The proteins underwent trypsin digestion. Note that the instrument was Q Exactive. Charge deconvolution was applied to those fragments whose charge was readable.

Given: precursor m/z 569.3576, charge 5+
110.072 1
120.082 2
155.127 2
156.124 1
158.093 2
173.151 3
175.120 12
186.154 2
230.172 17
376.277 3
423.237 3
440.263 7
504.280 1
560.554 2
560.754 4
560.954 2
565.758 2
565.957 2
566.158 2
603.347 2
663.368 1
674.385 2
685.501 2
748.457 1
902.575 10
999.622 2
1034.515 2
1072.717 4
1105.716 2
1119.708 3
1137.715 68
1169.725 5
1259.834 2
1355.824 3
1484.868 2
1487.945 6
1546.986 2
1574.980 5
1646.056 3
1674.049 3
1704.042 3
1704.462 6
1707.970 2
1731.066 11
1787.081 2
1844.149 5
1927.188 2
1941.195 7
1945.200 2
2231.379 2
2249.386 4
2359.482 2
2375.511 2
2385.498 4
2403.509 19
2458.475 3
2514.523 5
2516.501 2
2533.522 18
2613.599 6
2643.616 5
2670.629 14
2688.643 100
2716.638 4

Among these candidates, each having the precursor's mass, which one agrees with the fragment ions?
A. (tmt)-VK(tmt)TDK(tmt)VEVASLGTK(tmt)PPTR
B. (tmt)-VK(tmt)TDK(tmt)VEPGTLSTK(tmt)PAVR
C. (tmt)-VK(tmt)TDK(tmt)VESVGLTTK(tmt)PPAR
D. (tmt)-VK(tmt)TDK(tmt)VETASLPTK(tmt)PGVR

Answer: C

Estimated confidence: very strong
Ions assigned:
  158.09 y1-NH3
  175.12 y1
  230.17 tag ion
  423.24 y4-NH3
  440.26 y4
  565.76 p-H2O⁵⁺
  565.96 p-NH3⁵⁺
  566.16 p-NH3⁵⁺ M+1
  902.58 b4
  999.62 y7
  1169.73 y9
  1259.83 b5
  1355.82 y11
  1484.87 y12
  1487.95 b7
  1546.99 a8
  1574.98 b8
  1646.06 a9
  1674.05 b9
  1731.07 b10
  1844.15 b11
  1927.19 b12-H2O
  1941.20 y14
  1945.20 b12
  2375.51 a14
  2385.50 b14-H2O
  2403.51 b14
  2514.52 y17